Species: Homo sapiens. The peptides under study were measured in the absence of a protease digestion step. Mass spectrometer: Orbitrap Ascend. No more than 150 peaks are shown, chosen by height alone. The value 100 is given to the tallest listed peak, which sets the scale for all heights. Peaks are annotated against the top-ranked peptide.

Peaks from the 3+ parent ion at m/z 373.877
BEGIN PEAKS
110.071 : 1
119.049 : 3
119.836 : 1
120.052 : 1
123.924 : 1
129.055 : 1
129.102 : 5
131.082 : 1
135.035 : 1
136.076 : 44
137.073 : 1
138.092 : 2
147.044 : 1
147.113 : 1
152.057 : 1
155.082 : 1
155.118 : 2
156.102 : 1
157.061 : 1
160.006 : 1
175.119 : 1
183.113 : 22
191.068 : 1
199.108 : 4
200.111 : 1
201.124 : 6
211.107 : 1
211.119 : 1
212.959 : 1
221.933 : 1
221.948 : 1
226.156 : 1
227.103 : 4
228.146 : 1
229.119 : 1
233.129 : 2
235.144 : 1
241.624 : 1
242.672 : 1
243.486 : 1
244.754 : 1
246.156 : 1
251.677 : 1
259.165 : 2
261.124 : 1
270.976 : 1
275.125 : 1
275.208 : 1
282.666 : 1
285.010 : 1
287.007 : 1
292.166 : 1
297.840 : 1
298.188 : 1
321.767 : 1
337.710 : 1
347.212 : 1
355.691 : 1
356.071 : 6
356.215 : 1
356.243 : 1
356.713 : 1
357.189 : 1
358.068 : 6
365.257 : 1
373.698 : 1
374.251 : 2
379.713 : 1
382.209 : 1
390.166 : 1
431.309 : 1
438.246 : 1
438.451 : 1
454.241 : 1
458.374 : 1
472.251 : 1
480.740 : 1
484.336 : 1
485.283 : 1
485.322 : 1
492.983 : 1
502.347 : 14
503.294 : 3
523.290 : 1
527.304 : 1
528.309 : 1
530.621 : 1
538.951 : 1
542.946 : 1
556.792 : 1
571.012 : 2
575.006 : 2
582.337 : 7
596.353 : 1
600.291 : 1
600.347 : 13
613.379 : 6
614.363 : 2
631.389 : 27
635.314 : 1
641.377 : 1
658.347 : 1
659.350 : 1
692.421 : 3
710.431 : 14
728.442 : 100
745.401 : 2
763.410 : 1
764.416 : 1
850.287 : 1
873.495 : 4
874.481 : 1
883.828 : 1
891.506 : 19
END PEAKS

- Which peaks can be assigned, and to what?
  147.11 is y1, 275.21 is y2, 431.31 is y3, 502.35 is y4, 251.68 is y4++, 631.39 is y5, 728.44 is y6, 243.49 is y6+++, 891.51 is y7, 297.84 is y7+++, 229.12 is b2, 129.10 is y1-H2O, 484.34 is y4-H2O, 485.32 is y4-NH3, 613.38 is y5-H2O, 614.36 is y5-NH3, 710.43 is y6-H2O, 356.22 is y6-NH3++, 873.50 is y7-H2O, 874.48 is y7-NH3, 211.11 is b2-H2O, 201.12 is a2, 199.11 is int. PE-CO, 227.10 is int. PE, 228.15 is int. AR, 233.13 is int. YP-CO, 261.12 is int. YP, 356.24 is int. ARK, 357.19 is int. EAR, 390.17 is int. YPE, 454.24 is int. PEAR, 485.28 is int. EARK, 582.34 is int. PEARK, 136.08 is imm. Y, 200.11 is int. PE-CO isotope

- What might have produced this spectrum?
  EVYPEARKK
Posterior probability: 99%